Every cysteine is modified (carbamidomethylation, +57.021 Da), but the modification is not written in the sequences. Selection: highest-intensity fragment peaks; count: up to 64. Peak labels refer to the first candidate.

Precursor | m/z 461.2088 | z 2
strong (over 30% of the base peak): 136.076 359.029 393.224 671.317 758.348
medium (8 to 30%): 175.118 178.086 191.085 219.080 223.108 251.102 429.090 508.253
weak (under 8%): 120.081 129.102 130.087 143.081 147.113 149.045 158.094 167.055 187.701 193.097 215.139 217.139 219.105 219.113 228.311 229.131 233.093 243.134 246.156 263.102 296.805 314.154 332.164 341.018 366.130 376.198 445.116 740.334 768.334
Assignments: 120.08 -> Imm-F, 136.08 -> Imm-Y, 158.09 -> y1-NH3, 175.12 -> y1, 219.11 -> int. FA, 223.11 -> a2, 229.13 -> y2-NH3, 233.09 -> b2-H2O, 246.16 -> y2, 251.10 -> b2, 263.10 -> int. DF, 366.13 -> int. SYD, 376.20 -> y3-NH3, 393.22 -> y3, 508.25 -> y4, 671.32 -> y5, 740.33 -> y6-H2O, 758.35 -> y6
Best hit: YSYDFAR [confident, 99%]
Modified residues: none; Matched intensity: 69%; Bond coverage: 6 of 6; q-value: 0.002; Stretches of unproven order: none

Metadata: Species listed for the study: Spodoptera frugiperda and Trichoplusia ni. Sample conditions: strain: High Five; material: cells; extract: tryptic peptides, high pH reversed-phase prefractionated; method: MaxQuant Andromeda peak list, HCD FTMS. The peptides result from digestion with trypsin. Fragments with a clear isotope pattern were recalculated as singly charged ions.